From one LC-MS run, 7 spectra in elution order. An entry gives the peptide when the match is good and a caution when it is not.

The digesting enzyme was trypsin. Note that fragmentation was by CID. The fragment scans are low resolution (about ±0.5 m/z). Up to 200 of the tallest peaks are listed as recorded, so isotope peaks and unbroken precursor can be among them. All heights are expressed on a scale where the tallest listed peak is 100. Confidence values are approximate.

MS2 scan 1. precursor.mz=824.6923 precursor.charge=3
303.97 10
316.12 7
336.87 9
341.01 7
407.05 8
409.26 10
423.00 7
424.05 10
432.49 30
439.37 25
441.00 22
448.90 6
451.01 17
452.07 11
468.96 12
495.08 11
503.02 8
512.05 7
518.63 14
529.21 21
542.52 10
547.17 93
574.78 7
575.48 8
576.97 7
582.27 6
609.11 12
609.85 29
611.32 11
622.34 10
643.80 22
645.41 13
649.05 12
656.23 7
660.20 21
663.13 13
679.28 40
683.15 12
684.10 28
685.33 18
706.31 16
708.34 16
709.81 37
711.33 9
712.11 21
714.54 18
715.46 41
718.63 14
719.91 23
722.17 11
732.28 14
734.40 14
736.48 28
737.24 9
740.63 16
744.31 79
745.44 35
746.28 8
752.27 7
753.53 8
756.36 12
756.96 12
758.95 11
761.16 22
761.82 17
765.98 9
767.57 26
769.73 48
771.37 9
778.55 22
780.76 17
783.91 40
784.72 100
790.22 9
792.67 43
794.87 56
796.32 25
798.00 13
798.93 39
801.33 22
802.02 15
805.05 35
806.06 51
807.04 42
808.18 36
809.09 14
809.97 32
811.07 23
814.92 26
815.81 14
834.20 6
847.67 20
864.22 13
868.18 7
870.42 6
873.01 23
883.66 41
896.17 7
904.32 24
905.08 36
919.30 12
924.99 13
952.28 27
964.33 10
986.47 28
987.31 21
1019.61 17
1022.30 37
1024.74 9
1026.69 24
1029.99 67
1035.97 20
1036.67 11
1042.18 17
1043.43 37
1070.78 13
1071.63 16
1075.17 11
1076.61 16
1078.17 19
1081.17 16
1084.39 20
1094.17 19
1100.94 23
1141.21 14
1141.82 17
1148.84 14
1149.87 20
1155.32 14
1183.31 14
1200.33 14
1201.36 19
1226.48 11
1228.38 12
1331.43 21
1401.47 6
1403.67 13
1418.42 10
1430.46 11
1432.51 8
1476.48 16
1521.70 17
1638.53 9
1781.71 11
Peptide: SC(+57.02)RNPEQNPC(+57.02)SVHAQC(+57.02)IEER via the M+1 peak (confidence 90%)
Monoisotopic mass: 2470.0536 Da
Assignments: 303.97 y2, 542.52 b9 2+, 576.97 y14 3+, 622.34 b10 2+, 706.31 y5, 715.46 b12 2+, 744.31 b6, 745.44 b6 13C, 783.91 b13 2+, 834.20 y6, 883.66 b15 2+, 986.47 b8, 987.31 b8 13C, 1084.39 b18 2+, 1228.38 y10

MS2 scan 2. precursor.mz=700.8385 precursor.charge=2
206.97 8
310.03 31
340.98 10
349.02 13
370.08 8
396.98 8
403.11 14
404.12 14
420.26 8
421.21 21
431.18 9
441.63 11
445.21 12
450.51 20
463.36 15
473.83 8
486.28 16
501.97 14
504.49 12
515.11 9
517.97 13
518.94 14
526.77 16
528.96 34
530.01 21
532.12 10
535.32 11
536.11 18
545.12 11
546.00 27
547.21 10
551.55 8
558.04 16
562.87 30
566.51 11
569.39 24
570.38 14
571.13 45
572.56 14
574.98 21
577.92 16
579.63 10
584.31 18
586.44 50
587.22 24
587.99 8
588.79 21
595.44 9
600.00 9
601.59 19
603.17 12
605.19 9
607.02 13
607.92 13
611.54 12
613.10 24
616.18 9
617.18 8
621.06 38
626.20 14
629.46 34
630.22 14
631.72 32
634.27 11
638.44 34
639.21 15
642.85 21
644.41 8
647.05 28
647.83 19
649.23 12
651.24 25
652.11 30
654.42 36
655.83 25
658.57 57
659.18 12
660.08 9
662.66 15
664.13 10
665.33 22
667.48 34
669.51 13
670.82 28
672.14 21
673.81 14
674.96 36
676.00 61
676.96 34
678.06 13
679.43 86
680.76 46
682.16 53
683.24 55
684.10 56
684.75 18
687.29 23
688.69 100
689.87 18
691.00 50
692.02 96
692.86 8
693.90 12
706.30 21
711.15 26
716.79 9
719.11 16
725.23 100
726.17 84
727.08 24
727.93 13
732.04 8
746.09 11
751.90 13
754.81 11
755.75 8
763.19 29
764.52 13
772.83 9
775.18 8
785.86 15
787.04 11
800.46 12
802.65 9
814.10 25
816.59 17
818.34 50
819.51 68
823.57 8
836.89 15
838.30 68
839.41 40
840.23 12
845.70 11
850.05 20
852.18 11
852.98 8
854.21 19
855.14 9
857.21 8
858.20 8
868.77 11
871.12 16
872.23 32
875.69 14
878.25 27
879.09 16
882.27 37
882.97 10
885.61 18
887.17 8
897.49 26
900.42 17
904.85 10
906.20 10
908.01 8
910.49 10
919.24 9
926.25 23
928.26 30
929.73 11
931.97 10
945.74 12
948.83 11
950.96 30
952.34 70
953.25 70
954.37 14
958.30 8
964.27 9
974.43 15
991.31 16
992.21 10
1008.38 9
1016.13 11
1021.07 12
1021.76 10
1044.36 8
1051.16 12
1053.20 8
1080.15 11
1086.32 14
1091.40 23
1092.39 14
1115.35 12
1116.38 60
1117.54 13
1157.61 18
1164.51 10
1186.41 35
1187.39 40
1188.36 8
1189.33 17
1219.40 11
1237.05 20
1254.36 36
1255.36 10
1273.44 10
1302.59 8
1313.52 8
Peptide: VNAYN(+0.98)LSDNVYK (confidence 70%); or VN(+0.98)AYNLSDNVYK (confidence 20%)
Assignments (first sequence): 310.03 y2, 545.12 b5-H2O, 659.18 b6-NH3, 692.02 prec-H2O 2+, 725.23 y6, 763.19 b7, 838.30 y7, 839.41 y7 13C, 878.25 b8, 879.09 b8 13C, 953.25 y8, 954.37 y8 13C, 1091.40 b10, 1092.39 b10 13C, 1116.38 y9, 1117.54 y9 13C, 1187.39 y10, 1188.36 y10 13C, 1254.36 b11, 1255.36 b11 13C

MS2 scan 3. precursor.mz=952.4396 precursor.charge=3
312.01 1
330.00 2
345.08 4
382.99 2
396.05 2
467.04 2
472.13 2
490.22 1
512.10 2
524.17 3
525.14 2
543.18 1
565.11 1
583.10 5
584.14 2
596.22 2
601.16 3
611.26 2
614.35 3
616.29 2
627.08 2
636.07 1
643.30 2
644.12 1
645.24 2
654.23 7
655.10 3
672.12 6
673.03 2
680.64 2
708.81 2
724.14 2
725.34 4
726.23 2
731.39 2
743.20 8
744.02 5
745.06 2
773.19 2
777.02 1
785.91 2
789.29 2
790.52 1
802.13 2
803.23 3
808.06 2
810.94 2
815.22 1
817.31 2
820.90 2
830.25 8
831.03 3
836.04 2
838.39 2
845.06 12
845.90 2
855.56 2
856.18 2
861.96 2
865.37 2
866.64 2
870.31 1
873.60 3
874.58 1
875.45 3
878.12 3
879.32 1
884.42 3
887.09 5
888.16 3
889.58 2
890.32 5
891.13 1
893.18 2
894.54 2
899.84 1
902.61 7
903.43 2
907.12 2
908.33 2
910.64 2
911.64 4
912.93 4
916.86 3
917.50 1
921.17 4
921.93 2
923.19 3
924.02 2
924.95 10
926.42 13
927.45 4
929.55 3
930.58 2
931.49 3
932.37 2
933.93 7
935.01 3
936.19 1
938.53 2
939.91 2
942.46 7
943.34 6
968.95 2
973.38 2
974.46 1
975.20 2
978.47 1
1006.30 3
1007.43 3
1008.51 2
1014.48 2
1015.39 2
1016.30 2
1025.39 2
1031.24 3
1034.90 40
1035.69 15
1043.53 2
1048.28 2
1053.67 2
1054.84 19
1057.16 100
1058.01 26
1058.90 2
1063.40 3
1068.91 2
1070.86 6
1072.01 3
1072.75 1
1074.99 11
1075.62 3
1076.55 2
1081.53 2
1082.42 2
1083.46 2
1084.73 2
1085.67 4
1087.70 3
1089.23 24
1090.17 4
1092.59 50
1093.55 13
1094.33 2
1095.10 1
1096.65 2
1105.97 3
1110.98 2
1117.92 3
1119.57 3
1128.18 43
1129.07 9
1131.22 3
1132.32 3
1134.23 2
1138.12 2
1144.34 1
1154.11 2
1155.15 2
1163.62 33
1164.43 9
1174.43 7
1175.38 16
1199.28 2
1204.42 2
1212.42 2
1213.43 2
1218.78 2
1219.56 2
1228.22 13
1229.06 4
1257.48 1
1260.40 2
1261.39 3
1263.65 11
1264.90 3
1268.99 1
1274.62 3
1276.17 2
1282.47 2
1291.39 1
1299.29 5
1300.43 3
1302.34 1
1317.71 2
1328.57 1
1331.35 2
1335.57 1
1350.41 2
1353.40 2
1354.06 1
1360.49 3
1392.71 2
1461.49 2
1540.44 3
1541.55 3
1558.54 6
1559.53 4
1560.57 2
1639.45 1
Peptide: EEAAEAAAPASQN(+0.98)GDDLENLEDPEKLK (confidence 70%); or EEAAEAAAPASQ(+0.98)NGDDLENLEDPEKLK (confidence 10%)
Assignments (first sequence): 601.16 b6, 614.35 y5, 725.34 b8-H2O, 726.23 b8-H2O 13C, 743.20 b8, 744.02 b8 13C, 929.55 y16 2+, 1054.84 b21-H2O 2+, 1057.16 y19 2+, 1085.67 y9, 1092.59 y20 2+, 1128.18 y21 2+, 1163.62 y22 2+, 1228.22 y23 2+, 1263.65 y24 2+

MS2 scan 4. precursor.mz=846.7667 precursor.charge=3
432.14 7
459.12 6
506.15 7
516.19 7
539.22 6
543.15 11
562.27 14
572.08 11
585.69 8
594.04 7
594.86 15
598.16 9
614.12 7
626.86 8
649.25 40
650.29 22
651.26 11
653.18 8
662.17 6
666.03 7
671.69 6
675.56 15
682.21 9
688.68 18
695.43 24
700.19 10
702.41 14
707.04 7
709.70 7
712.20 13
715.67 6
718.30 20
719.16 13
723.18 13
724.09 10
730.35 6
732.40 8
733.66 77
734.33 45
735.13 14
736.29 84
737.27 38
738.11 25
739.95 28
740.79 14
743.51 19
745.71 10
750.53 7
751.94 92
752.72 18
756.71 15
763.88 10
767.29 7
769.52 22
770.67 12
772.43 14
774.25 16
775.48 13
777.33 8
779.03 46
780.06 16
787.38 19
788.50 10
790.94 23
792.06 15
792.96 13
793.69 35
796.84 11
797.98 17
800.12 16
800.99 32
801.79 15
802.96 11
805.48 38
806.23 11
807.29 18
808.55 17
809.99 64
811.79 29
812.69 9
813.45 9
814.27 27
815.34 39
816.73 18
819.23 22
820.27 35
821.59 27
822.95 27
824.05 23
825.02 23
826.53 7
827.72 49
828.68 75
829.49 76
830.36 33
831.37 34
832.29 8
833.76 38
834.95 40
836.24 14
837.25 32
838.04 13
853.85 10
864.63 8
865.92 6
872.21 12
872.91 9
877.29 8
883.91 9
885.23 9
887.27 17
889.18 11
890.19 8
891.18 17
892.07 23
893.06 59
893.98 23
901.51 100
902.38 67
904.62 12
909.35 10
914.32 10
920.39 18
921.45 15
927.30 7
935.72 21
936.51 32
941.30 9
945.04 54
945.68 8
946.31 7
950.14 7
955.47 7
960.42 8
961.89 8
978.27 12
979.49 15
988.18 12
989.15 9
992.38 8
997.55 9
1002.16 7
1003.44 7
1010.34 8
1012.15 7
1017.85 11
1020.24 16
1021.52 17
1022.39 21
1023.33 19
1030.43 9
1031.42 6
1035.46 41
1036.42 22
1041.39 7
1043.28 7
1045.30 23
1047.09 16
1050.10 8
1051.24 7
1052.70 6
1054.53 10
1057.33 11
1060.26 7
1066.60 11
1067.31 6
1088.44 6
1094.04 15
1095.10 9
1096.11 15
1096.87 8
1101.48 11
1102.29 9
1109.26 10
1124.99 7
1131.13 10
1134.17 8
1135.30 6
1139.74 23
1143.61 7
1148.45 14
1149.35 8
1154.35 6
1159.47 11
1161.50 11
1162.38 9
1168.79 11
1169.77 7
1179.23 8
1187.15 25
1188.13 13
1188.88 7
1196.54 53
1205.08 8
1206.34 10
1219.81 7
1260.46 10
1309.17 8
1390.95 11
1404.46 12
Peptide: VLFRPSDATNSSNLDALSSNTSLK via the M+1 peak (confidence 90%)
Monoisotopic mass: 2536.2769 Da
Assignments: 516.19 b4, 562.27 y5, 649.25 y6, 650.29 y6 13C, 675.56 y13 2+, 695.43 b13 2+, 700.19 b6, 736.29 y7, 737.27 y7 13C, 751.94 b14 2+, 815.34 b7, 826.53 y16 2+, 901.51 b17 2+, 920.39 y9, 945.04 b18 2+, 1035.46 y10, 1036.42 y10 13C, 1096.11 b21 2+, 1101.48 b10, 1102.29 b10 13C, 1139.74 b22 2+, 1148.45 y11, 1149.35 y11 13C, 1196.54 b23 2+

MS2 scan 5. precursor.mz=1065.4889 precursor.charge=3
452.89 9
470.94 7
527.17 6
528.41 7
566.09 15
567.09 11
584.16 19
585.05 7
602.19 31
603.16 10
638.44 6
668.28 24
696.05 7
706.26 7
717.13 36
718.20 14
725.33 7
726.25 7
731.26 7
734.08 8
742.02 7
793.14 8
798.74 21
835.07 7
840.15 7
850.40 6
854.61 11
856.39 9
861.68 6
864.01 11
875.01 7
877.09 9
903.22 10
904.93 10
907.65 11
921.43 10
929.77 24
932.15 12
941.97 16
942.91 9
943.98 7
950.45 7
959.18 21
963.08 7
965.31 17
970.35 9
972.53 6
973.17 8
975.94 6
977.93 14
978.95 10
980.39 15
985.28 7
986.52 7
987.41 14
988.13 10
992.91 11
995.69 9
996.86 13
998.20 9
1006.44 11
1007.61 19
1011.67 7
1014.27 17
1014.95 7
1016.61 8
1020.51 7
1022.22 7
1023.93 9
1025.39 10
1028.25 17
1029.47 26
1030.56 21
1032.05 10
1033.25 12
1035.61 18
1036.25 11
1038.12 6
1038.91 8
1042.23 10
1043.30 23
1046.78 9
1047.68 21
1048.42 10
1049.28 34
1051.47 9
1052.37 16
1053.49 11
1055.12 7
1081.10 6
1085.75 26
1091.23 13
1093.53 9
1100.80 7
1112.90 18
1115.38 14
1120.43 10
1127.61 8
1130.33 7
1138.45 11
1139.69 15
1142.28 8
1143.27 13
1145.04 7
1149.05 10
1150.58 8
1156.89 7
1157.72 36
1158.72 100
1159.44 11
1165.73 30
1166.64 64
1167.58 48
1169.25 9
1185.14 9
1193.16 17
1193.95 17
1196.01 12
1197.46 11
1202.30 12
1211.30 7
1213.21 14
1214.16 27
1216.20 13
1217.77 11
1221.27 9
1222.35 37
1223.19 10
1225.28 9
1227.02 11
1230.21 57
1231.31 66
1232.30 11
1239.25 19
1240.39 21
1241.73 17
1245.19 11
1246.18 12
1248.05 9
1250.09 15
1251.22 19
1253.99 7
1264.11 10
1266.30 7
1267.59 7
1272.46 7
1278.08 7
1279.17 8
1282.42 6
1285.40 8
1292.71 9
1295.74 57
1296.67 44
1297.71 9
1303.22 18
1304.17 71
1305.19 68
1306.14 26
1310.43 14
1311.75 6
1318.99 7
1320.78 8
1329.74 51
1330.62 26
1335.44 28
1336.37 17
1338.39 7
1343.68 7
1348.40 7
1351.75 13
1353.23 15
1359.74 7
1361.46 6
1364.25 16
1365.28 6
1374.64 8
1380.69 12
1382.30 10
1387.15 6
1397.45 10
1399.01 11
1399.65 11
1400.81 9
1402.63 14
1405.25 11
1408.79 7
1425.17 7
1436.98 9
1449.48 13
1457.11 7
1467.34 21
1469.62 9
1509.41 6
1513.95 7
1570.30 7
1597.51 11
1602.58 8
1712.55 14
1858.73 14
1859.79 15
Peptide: STFFNVLTNSQASAENFPFC(+57.02)TIDPNESR via the M+1 peak (confidence 50%); or STFFNVLTN(+0.98)SQASAENFPFC(+57.02)TIDPNESR (confidence 15%); or STFFNVLTNSQASAEN(+0.98)FPFC(+57.02)TIDPNESR (confidence 10%); or STFFNVLTNSQ(+0.98)ASAENFPFC(+57.02)TIDPNESR (confidence 5%)
Assignments (first sequence): 584.16 y5-H2O, 585.05 y5-H2O 13C, 602.19 y5, 603.16 y5 13C, 717.13 y6, 718.20 y6 13C, 856.39 b16 2+, 929.77 b17 2+, 977.93 y17 2+, 1091.23 y9, 1193.16 y21 2+, 1222.35 b11-NH3, 1223.19 b11-NH3 13C, 1230.21 b22-H2O 2+, 1239.25 b22 2+ or b11, 1310.43 b12, 1335.44 y11, 1336.37 y11 13C, 1397.45 b13, 1597.51 b15, 1858.73 b17, 1859.79 b17 13C

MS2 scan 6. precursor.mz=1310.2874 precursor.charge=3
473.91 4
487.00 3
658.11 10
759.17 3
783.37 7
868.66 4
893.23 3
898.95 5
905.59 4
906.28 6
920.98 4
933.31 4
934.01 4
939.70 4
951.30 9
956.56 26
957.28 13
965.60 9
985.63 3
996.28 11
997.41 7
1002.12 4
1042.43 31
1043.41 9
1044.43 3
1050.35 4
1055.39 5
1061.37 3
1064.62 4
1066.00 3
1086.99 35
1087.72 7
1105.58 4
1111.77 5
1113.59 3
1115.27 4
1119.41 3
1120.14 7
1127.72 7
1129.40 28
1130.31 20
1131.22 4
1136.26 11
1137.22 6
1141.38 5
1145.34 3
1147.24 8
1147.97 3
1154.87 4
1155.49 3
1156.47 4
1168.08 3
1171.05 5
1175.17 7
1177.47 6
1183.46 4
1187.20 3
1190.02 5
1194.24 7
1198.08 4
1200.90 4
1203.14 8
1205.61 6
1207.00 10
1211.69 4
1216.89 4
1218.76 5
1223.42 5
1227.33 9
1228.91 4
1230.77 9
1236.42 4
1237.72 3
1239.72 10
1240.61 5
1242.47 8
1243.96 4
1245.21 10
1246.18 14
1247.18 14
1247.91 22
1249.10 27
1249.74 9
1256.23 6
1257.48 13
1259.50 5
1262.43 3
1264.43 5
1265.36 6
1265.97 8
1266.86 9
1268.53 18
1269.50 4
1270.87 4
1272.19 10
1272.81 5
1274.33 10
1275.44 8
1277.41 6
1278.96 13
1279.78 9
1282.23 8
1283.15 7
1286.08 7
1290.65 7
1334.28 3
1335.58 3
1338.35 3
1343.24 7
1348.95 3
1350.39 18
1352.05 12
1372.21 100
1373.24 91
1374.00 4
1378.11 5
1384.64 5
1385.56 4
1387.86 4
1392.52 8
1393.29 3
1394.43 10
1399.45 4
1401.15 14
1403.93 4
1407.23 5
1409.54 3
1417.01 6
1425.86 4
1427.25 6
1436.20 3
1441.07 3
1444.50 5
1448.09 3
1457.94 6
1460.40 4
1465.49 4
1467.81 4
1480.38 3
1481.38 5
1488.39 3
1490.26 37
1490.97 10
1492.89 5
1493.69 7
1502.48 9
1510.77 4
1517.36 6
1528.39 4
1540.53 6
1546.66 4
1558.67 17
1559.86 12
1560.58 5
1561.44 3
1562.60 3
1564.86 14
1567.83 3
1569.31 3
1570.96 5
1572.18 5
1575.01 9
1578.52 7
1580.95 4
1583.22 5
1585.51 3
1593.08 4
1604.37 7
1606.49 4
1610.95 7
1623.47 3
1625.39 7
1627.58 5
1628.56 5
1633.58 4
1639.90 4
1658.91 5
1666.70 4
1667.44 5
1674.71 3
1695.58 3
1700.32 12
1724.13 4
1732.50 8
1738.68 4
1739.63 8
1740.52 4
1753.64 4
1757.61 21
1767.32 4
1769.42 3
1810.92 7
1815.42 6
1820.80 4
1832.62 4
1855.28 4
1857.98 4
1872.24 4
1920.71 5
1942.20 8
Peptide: NMNCIEMGGNPLENSGFEPGAFDGLKLNYLRISEAK (confidence 40%); or TFIKSTHLLQHHMIHTGERPYEC(+57.02)MEC(+57.02)GKAFNR (confidence 10%)
Assignments (first sequence): 1207.00 y22 2+, 1257.48 b12-NH3, 1274.33 b12, 1275.44 b12 13C, 1490.26 y27 2+

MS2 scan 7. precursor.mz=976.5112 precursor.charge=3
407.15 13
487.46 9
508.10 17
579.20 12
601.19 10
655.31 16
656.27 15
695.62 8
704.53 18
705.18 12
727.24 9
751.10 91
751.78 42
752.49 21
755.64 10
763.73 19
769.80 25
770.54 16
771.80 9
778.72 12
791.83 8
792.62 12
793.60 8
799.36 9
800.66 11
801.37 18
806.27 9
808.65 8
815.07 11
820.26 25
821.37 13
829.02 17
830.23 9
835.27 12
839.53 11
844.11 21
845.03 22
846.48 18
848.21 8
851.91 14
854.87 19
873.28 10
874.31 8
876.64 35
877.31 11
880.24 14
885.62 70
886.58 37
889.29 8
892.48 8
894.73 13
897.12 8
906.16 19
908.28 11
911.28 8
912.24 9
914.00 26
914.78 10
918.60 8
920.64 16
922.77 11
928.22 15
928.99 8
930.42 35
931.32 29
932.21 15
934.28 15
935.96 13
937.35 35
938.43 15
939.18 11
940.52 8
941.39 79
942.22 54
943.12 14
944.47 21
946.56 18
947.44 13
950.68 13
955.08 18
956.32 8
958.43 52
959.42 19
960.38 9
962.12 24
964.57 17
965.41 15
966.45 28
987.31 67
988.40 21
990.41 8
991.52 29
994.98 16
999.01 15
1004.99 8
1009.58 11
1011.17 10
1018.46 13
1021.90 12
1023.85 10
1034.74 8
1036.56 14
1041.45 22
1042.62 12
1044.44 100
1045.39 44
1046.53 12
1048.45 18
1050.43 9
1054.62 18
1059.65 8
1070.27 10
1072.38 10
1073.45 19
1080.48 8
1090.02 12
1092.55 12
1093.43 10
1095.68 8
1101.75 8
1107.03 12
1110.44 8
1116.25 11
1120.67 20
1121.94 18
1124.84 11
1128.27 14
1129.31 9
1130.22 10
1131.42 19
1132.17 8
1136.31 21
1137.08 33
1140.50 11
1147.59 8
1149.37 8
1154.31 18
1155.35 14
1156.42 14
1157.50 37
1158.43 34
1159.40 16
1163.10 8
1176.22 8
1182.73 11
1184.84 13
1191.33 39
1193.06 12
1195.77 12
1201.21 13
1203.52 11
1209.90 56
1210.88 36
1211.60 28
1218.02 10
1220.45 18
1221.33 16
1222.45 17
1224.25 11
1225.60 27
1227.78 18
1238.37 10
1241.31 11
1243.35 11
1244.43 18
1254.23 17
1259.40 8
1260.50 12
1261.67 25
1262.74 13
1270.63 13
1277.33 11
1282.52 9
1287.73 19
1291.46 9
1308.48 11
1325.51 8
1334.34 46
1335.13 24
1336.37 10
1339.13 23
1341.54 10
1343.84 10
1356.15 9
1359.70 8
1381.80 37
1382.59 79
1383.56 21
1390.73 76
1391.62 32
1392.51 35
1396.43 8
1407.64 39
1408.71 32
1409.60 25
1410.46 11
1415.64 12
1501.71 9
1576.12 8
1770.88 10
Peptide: IQLINNMLDKVNEMIIGGGM(+15.99)AFTFLK via the M+1 peak (confidence 80%)
Assignments: 407.15 y3, 508.10 y4, 655.31 y5, 829.02 b14 2+, 873.28 y7, 885.62 b15 2+, 930.42 y8, 940.52 b8, 987.31 y9, 988.40 y9 13C, 999.01 b18 2+, 1044.44 y10, 1045.39 y10 13C, 1050.43 y19 2+, 1116.25 y20 2+, 1157.50 y11, 1158.43 y11 13C, 1209.90 b22 2+, 1270.63 y12, 1282.52 b11, 1334.34 b24 2+, 1381.80 b25-H2O 2+, 1390.73 b25 2+, 1407.64 y25 2+